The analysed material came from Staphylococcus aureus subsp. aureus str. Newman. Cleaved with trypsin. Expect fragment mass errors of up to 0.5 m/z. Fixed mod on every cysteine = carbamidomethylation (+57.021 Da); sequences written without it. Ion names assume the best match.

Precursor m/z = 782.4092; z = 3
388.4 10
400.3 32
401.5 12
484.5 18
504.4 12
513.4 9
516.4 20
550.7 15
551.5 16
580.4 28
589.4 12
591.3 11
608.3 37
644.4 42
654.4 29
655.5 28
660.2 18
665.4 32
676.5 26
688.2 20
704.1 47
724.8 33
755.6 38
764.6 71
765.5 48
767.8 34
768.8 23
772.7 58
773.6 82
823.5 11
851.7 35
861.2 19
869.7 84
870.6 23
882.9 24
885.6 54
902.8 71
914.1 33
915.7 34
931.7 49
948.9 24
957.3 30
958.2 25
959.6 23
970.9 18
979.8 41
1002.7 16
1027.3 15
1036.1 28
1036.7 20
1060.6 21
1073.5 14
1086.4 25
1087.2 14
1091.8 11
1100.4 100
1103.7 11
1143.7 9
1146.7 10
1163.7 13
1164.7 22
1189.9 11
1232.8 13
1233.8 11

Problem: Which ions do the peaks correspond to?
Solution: 388.4 is y3 +LQK | 516.4 is y4 +Q | 644.4 is y5 +Q | 885.6 is y7 +IQ | 1103.7 is y9 +SM | 1232.8 is y10 +E | 665.4 is b12^2 | 851.7 is b15^2 +MIQ | 915.7 is b16^2 +Q | 979.8 is b17^2 +Q | 1036.1 is b18^2 +L | 1100.4 is b19^2 +Q | 1027.3 is b18-H2O^2 | 772.7 is y6 or y13^2 | 1233.8 is y10 M+1

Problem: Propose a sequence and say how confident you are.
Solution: LKSEQSQQAIESMIQQQLQK
Chance of being right: 99%